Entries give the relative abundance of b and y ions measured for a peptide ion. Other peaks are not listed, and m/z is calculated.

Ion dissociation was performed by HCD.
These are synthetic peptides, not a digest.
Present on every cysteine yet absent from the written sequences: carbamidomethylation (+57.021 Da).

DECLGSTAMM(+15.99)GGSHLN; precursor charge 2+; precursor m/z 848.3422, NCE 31
1291.577	24 (y13)
1178.493	80 (y12)
1121.471	33 (y11)
1034.439	23 (y10)
933.392	39 (y9)
862.355	28 (y8)
731.314	24 (y7)
646.292	5 (y13^2+)
584.279	32 (y6)
575.213	10 (b5)
527.257	14 (y5)
518.192	7 (b4)
470.236	7 (y4)
405.107	100 (b3)
383.204	18 (y3)
245.077	31 (b2)

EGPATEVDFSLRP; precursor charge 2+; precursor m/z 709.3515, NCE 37
1231.632	4 (y11)
1134.579	37 (y10)
1063.542	96 (y9)
962.494	83 (y8)
833.452	78 (y7)
734.383	75 (y6)
619.356	100 (y5)
616.320	4 (y11^2+)
585.251	1 (b6)
472.288	29 (y4)
456.209	3 (b5)
385.256	9 (y3)
355.161	5 (b4)
284.124	20 (b3)
272.172	19 (y2)
187.071	11 (b2)
116.071	18 (y1)

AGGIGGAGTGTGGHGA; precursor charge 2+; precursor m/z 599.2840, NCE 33
1126.524	1 (y15)
1069.502	1 (y14)
1012.481	1 (y13)
899.397	100 (y12)
842.375	29 (y11)
785.354	16 (y10)
714.317	45 (y9)
657.295	13 (y8)
642.321	1 (b9)
563.765	1 (y15^2+)
556.247	25 (y7)
554.760	3 (b15^2+)
535.255	2 (y14^2+)
526.249	4 (b14^2+)
506.744	4 (y13^2+)
499.226	9 (y6)
484.251	3 (b7)
450.202	3 (y12^2+)
421.691	1 (y11^2+)
413.214	5 (b6)
398.178	17 (y5)
393.180	1 (y10^2+)
357.662	1 (y9^2+)
356.193	7 (b5)
341.157	9 (y4)
329.151	1 (y8^2+)
299.171	15 (b4)
284.135	21 (y3)
186.087	36 (b3)
147.076	1 (y2)
129.066	6 (b2)

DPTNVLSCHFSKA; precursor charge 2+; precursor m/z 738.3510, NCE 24
1263.615	4 (y11)
1258.552	3 (b11)
1171.520	5 (b10)
1162.567	12 (y10)
1048.524	12 (y9)
1024.452	6 (b9)
949.456	52 (y8)
887.393	2 (b8)
836.372	36 (y7)
749.340	8 (y6)
727.362	4 (b7)
693.827	23 (b12^2+)
680.838	100 (y12^2+)
640.330	15 (b6)
632.311	20 (y11^2+)
629.780	2 (b11^2+)
589.309	7 (y5)
581.787	7 (y10^2+)
527.246	38 (b5)
452.250	9 (y4)
428.178	18 (b4)
314.135	9 (b3)
305.182	9 (y3)
218.150	9 (y2)
213.087	6 (b2)

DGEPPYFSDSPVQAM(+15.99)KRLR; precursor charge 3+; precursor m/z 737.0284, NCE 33
1114.651	3 (y9)
954.493	52 (y16^2+)
905.967	100 (y15^2+)
857.441	57 (y14^2+)
806.336	4 (b7)
775.909	90 (y13^2+)
702.375	57 (y12^2+)
658.859	10 (y11^2+)
601.345	83 (y10^2+)
572.399	4 (y4)
557.829	8 (y9^2+)
399.151	5 (b4)
302.098	29 (b3)
288.203	6 (y2)
286.703	5 (y4^2+)
175.119	31 (y1)
173.056	37 (b2)

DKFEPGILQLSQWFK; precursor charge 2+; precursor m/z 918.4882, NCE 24
1689.864	1 (b14)
1592.847	7 (y13)
1542.795	3 (b13)
1445.779	12 (y12)
1356.716	4 (b12)
1316.736	100 (y11)
1228.657	3 (b11)
1219.683	4 (y10)
1162.662	2 (y9)
1141.625	6 (b10)
1049.578	26 (y8)
1028.541	4 (b9)
936.494	13 (y7)
900.483	12 (b8)
860.975	19 (y14^2+)
845.435	6 (b14^2+)
808.435	9 (y6)
796.927	4 (y13^2+)
787.398	17 (b7)
771.901	5 (b13^2+)
723.393	3 (y12^2+)
695.351	10 (y5)
674.314	1 (b6)
658.872	15 (y11^2+)
617.293	3 (b5)
608.319	4 (y4)
520.240	81 (b4)
480.261	8 (y3)
391.198	14 (b3)
294.181	10 (y2)
244.129	17 (b2)
147.113	5 (y1)